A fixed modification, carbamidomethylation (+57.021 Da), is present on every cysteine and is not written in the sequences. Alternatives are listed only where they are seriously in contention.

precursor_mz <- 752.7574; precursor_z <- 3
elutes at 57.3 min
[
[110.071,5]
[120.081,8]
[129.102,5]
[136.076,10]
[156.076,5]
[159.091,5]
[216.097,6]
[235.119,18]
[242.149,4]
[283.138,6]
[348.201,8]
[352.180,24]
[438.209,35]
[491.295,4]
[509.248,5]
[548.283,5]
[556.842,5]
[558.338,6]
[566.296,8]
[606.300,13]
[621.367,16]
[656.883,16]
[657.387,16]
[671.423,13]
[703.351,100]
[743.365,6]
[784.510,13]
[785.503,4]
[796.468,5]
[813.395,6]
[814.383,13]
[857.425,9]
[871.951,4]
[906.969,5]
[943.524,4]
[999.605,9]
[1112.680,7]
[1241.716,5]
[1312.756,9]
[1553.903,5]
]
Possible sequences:
  PHIPLLLSQLEALQPPAPGQH, confident, 99%
Precursor error: +3.4 ppm; Protein match: Serine/threonine-protein kinase 16 (STK16, O75716); Residues: 281-301; Protein's organism: Homo sapiens; Precursor neutral mass: 2255.250 Da
Assignments: 703.351 y7 | 438.209 y4 | 352.180 y7²⁺ | 235.119 b2 | 621.367 b11²⁺ | 657.387 b12²⁺ M+1 | 656.883 b12²⁺ | 814.383 y8-NH3 | 606.300 y6 | 784.510 b7 | 671.423 b6 | 999.605 b9 | 1312.756 b12 | 348.201 b3 | 1112.680 b10 | 558.338 b5 | 216.097 internal SQ | 283.138 internal PGQ | 1241.716 b11 | 556.842 b10²⁺ | 509.248 y5 | 110.071 imm. H | 156.076 y1 | 1553.903 b14 | 548.283 internal PPAPGQ | 242.149 internal QL | 491.295 b9-H2O²⁺

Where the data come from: The sample derives from Homo sapiens. Precursors were fragmented using HCD.